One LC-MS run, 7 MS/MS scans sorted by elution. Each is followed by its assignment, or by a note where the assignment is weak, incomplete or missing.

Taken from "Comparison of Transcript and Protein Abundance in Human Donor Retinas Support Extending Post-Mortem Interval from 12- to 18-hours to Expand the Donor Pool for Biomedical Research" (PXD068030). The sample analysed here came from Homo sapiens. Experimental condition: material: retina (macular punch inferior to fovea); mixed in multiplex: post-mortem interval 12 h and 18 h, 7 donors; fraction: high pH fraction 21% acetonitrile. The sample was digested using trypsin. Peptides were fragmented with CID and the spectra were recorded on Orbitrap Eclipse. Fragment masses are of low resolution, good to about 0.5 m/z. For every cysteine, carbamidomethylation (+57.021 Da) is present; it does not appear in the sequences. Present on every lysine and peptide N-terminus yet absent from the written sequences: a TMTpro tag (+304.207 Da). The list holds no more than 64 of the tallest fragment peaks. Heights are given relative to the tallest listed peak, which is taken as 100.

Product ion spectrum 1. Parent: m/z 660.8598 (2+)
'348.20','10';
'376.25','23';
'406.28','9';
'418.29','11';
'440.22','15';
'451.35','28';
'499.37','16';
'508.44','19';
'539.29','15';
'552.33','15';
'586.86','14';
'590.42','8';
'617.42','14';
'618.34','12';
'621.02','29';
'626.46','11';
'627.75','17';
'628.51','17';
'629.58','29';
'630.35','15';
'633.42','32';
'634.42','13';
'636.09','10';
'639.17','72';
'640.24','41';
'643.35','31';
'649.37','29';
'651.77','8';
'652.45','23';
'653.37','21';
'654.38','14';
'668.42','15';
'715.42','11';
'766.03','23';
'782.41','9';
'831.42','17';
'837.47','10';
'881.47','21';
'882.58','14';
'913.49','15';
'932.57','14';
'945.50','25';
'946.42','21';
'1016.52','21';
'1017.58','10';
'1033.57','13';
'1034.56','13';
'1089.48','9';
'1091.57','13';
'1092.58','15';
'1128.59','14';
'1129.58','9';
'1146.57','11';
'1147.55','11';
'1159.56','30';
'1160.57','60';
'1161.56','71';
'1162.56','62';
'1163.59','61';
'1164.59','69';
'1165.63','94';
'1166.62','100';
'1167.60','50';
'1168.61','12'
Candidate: AYEYTTIR (0.90)
Mods: only the fixed ones | Intensity explained: 12% | Measured neutral mass: 1319.705 Da
Labelled peaks:
'348.20','10' [a1];
'376.25','23' [b1];
'406.28','9' [?];
'418.29','11' [?];
'440.22','15' [?];
'451.35','28' [?];
'499.37','16' [?];
'508.44','19' [?];
'539.29','15' [b2];
'552.33','15' [?];
'586.86','14' [?];
'590.42','8' [?];
'617.42','14' [?];
'618.34','12' [?];
'621.02','29' [?];
'626.46','11' [?];
'627.75','17' [?];
'628.51','17' [?];
'629.58','29' [?];
'630.35','15' [?];
'633.42','32' [?];
'634.42','13' [?];
'636.09','10' [?];
'639.17','72' [?];
'640.24','41' [?];
'643.35','31' [?];
'649.37','29' [?];
'651.77','8' [parent-18^2];
'652.45','23' [?];
'653.37','21' [?];
'654.38','14' [?];
'668.42','15' [b3];
'715.42','11' [?];
'766.03','23' [?];
'782.41','9' [y6];
'831.42','17' [b4];
'837.47','10' [?];
'881.47','21' [?];
'882.58','14' [?];
'913.49','15' [?];
'932.57','14' [b5];
'945.50','25' [y7];
'946.42','21' [?];
'1016.52','21' [?];
'1017.58','10' [?];
'1033.57','13' [b6];
'1034.56','13' [?];
'1089.48','9' [?];
'1091.57','13' [?];
'1092.58','15' [?];
'1128.59','14' [b7-18];
'1129.58','9' [b7-18 iso1];
'1146.57','11' [b7];
'1147.55','11' [?];
'1159.56','30' [?];
'1160.57','60' [?];
'1161.56','71' [?];
'1162.56','62' [?];
'1163.59','61' [?];
'1164.59','69' [?];
'1165.63','94' [?];
'1166.62','100' [?];
'1167.60','50' [?];
'1168.61','12' [?]

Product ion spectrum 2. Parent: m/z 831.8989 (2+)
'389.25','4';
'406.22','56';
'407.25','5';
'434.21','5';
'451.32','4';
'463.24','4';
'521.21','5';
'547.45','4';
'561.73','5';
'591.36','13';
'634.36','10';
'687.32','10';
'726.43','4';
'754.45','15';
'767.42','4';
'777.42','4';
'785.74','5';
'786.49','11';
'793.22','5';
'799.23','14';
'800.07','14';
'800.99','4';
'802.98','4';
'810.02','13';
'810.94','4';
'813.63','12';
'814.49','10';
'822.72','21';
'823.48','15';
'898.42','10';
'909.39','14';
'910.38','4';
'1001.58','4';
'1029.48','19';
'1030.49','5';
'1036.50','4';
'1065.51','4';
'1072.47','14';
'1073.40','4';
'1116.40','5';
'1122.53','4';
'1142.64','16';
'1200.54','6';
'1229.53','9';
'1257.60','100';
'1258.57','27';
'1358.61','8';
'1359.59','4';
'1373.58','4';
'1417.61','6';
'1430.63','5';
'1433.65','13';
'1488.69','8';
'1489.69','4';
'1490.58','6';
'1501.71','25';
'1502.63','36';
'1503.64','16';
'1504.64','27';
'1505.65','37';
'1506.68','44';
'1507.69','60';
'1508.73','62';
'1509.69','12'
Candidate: TGQYSGMLDCAR (0.99)
Mods: only the fixed ones | Intensity explained: 38% | Measured neutral mass: 1661.783 Da
Labelled peaks:
'389.25','4' [y3-17];
'406.22','56' [y3];
'407.25','5' [y3 iso1];
'434.21','5' [?];
'451.32','4' [?];
'463.24','4' [b2];
'521.21','5' [y4];
'547.45','4' [?];
'561.73','5' [?];
'591.36','13' [b3];
'634.36','10' [y5];
'687.32','10' [?];
'726.43','4' [a4];
'754.45','15' [b4];
'767.42','4' [?];
'777.42','4' [?];
'785.74','5' [?];
'786.49','11' [?];
'793.22','5' [?];
'799.23','14' [?];
'800.07','14' [?];
'800.99','4' [?];
'802.98','4' [?];
'810.02','13' [?];
'810.94','4' [?];
'813.63','12' [?];
'814.49','10' [?];
'822.72','21' [parent-18^2];
'823.48','15' [?];
'898.42','10' [b6];
'909.39','14' [y8];
'910.38','4' [y8 iso1];
'1001.58','4' [a7];
'1029.48','19' [b7];
'1030.49','5' [b7 iso1];
'1036.50','4' [?];
'1065.51','4' [?];
'1072.47','14' [y9];
'1073.40','4' [y9 iso1];
'1116.40','5' [?];
'1122.53','4' [?];
'1142.64','16' [b8];
'1200.54','6' [y10];
'1229.53','9' [?];
'1257.60','100' [y11 or b9];
'1258.57','27' [?];
'1358.61','8' [?];
'1359.59','4' [?];
'1373.58','4' [?];
'1417.61','6' [b10];
'1430.63','5' [?];
'1433.65','13' [?];
'1488.69','8' [b11];
'1489.69','4' [b11 iso1];
'1490.58','6' [?];
'1501.71','25' [?];
'1502.63','36' [?];
'1503.64','16' [?];
'1504.64','27' [?];
'1505.65','37' [?];
'1506.68','44' [?];
'1507.69','60' [?];
'1508.73','62' [?];
'1509.69','12' [?]

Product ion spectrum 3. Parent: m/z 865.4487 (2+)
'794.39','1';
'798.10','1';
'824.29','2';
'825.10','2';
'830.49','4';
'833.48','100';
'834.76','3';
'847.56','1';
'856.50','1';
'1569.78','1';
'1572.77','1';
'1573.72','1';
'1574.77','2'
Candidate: EM[+15.9949]NIQQLTNYR (0.60)
Measured neutral mass: 1728.883 Da
Labelled peaks: nothing assigned

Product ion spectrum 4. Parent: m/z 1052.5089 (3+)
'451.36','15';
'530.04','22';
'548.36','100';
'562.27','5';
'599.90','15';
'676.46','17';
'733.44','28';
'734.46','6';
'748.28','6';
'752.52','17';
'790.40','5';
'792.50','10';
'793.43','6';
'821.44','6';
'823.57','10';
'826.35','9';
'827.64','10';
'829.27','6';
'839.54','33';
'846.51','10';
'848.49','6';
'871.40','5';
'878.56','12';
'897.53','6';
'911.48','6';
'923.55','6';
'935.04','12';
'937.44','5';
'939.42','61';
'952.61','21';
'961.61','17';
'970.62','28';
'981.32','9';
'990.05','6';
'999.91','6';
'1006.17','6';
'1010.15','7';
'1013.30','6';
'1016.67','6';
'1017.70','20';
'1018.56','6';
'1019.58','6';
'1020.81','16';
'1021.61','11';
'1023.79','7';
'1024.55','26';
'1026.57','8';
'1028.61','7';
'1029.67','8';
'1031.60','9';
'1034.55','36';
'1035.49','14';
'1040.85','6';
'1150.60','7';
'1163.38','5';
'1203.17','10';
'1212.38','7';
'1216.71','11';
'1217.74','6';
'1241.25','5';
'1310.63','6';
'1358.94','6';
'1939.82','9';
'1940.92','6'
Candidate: WATDQEDCSDQDLAGTPDLGPQK (0.98)
Mods: only the fixed ones | Intensity explained: 29% | Measured neutral mass: 3154.505 Da
Labelled peaks:
'451.36','15' [y1];
'530.04','22' [y7^2];
'548.36','100' [?];
'562.27','5' [b2];
'599.90','15' [?];
'676.46','17' [y3];
'733.44','28' [y4];
'734.46','6' [y4 iso1];
'748.28','6' [?];
'752.52','17' [?];
'790.40','5' [?];
'792.50','10' [?];
'793.43','6' [?];
'821.44','6' [?];
'823.57','10' [?];
'826.35','9' [?];
'827.64','10' [?];
'829.27','6' [?];
'839.54','33' [?];
'846.51','10' [y5];
'848.49','6' [?];
'871.40','5' [?];
'878.56','12' [b12^2];
'897.53','6' [?];
'911.48','6' [?];
'923.55','6' [y15^2];
'935.04','12' [b13^2];
'937.44','5' [?];
'939.42','61' [?];
'952.61','21' [?];
'961.61','17' [y6];
'970.62','28' [b14^2];
'981.32','9' [?];
'990.05','6' [b15-18^2];
'999.91','6' [?];
'1006.17','6' [?];
'1010.15','7' [?];
'1013.30','6' [?];
'1016.67','6' [?];
'1017.70','20' [?];
'1018.56','6' [?];
'1019.58','6' [?];
'1020.81','16' [?];
'1021.61','11' [?];
'1023.79','7' [?];
'1024.55','26' [?];
'1026.57','8' [?];
'1028.61','7' [?];
'1029.67','8' [?];
'1031.60','9' [?];
'1034.55','36' [?];
'1035.49','14' [?];
'1040.85','6' [?];
'1150.60','7' [b7];
'1163.38','5' [?];
'1203.17','10' [b19-18^2];
'1212.38','7' [?];
'1216.71','11' [y9];
'1217.74','6' [y9 iso1];
'1241.25','5' [?];
'1310.63','6' [b8];
'1358.94','6' [?];
'1939.82','9' [b14];
'1940.92','6' [b14 iso1]

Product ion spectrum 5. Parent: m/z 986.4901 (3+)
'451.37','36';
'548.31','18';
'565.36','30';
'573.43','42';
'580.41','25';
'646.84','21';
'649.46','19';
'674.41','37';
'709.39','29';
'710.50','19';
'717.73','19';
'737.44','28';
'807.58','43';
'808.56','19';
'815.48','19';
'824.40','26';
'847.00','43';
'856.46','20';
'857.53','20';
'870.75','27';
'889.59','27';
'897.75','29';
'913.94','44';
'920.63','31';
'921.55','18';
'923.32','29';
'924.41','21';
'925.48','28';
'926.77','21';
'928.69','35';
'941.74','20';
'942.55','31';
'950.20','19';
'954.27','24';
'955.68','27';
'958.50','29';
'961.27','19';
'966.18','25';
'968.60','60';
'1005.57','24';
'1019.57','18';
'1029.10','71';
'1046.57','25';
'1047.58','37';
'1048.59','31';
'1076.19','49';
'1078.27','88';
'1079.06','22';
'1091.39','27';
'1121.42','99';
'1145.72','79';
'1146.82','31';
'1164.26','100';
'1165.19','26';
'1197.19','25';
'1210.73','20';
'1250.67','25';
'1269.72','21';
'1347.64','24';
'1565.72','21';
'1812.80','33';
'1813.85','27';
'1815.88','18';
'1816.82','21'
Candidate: YDEEYEDVSGSSFPQIEINK (0.90)
Mods: only the fixed ones | Intensity explained: 32% | Measured neutral mass: 2956.448 Da
Labelled peaks:
'451.37','36' [y1];
'548.31','18' [y2-17];
'565.36','30' [y2];
'573.43','42' [y7^2];
'580.41','25' [?];
'646.84','21' [y8^2];
'649.46','19' [?];
'674.41','37' [b8^2];
'709.39','29' [?];
'710.50','19' [?];
'717.73','19' [?];
'737.44','28' [b10-18^2];
'807.58','43' [y4];
'808.56','19' [y4 iso1];
'815.48','19' [?];
'824.40','26' [b12-18^2 or b4-17];
'847.00','43' [?];
'856.46','20' [?];
'857.53','20' [?];
'870.75','27' [?];
'889.59','27' [?];
'897.75','29' [?];
'913.94','44' [?];
'920.63','31' [y5];
'921.55','18' [y5 iso1];
'923.32','29' [?];
'924.41','21' [?];
'925.48','28' [?];
'926.77','21' [?];
'928.69','35' [?];
'941.74','20' [?];
'942.55','31' [?];
'950.20','19' [?];
'954.27','24' [?];
'955.68','27' [b14^2];
'958.50','29' [?];
'961.27','19' [?];
'966.18','25' [?];
'968.60','60' [?];
'1005.57','24' [?];
'1019.57','18' [b15^2];
'1029.10','71' [?];
'1046.57','25' [?];
'1047.58','37' [?];
'1048.59','31' [?];
'1076.19','49' [b16^2];
'1078.27','88' [?];
'1079.06','22' [?];
'1091.39','27' [?];
'1121.42','99' [?];
'1145.72','79' [y7];
'1146.82','31' [y7 iso1];
'1164.26','100' [?];
'1165.19','26' [?];
'1197.19','25' [b18^2];
'1210.73','20' [?];
'1250.67','25' [?];
'1269.72','21' [?];
'1347.64','24' [b8];
'1565.72','21' [?];
'1812.80','33' [b13];
'1813.85','27' [b13 iso1];
'1815.88','18' [?];
'1816.82','21' [?]

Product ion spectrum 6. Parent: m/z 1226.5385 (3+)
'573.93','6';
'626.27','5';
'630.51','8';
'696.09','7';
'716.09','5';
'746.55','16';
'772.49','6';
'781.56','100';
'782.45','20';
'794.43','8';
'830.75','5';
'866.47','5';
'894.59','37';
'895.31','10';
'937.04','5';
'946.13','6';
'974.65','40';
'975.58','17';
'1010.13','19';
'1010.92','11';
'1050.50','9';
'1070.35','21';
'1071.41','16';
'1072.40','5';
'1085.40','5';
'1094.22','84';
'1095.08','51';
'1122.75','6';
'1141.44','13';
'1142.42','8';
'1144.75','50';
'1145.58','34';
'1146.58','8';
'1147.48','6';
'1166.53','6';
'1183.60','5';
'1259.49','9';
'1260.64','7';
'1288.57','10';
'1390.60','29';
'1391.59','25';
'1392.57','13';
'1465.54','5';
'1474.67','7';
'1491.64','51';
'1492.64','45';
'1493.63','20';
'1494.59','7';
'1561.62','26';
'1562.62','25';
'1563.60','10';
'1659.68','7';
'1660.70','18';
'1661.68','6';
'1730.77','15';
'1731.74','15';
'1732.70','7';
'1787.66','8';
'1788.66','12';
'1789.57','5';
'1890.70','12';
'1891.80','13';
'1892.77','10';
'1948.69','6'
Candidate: CEYLM[+15.9949]ELMTPAACPEPPPEAPTEDDHDEL (0.90)
Mods: oxidation on M5 | Intensity explained: 65% | Measured neutral mass: 3676.594 Da
Labelled peaks:
'573.93','6' [?];
'626.27','5' [?];
'630.51','8' [?];
'696.09','7' [?];
'716.09','5' [?];
'746.55','16' [b9^2];
'772.49','6' [y14-18^2];
'781.56','100' [y14^2];
'782.45','20' [?];
'794.43','8' [?];
'830.75','5' [?];
'866.47','5' [?];
'894.59','37' [y16^2];
'895.31','10' [?];
'937.04','5' [?];
'946.13','6' [?];
'974.65','40' [y17^2];
'975.58','17' [?];
'1010.13','19' [y18^2];
'1010.92','11' [?];
'1050.50','9' [?];
'1070.35','21' [y9];
'1071.41','16' [y9 iso1];
'1072.40','5' [?];
'1085.40','5' [?];
'1094.22','84' [y20^2];
'1095.08','51' [?];
'1122.75','6' [?];
'1141.44','13' [y10];
'1142.42','8' [y10 iso1];
'1144.75','50' [y21^2];
'1145.58','34' [?];
'1146.58','8' [?];
'1147.48','6' [?];
'1166.53','6' [?];
'1183.60','5' [?];
'1259.49','9' [b7];
'1260.64','7' [b7 iso1];
'1288.57','10' [?];
'1390.60','29' [b8];
'1391.59','25' [b8 iso1];
'1392.57','13' [?];
'1465.54','5' [?];
'1474.67','7' [b9-17];
'1491.64','51' [b9];
'1492.64','45' [b9 iso1];
'1493.63','20' [?];
'1494.59','7' [?];
'1561.62','26' [y14];
'1562.62','25' [y14 iso1];
'1563.60','10' [?];
'1659.68','7' [b11];
'1660.70','18' [?];
'1661.68','6' [?];
'1730.77','15' [b12];
'1731.74','15' [b12 iso1];
'1732.70','7' [?];
'1787.66','8' [y16];
'1788.66','12' [?];
'1789.57','5' [?];
'1890.70','12' [b13];
'1891.80','13' [b13 iso1];
'1892.77','10' [?];
'1948.69','6' [?]

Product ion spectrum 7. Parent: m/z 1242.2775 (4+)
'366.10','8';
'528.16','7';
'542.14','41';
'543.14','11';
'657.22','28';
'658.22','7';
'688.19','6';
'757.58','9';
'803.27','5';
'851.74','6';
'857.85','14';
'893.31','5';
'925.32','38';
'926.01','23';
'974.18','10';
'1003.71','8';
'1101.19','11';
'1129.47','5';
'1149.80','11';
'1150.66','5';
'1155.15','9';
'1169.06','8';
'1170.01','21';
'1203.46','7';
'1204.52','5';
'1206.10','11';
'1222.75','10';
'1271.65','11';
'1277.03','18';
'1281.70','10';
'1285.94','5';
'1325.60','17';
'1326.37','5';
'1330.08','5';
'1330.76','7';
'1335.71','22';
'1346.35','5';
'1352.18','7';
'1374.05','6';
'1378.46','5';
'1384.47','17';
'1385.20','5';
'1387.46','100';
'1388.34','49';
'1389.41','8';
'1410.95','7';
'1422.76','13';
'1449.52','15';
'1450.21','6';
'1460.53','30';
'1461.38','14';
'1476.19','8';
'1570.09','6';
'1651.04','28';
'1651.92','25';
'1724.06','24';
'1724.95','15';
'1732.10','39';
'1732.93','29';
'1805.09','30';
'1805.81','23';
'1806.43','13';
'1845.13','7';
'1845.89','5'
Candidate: no peptide assigned
Measured neutral mass: 4965.081 Da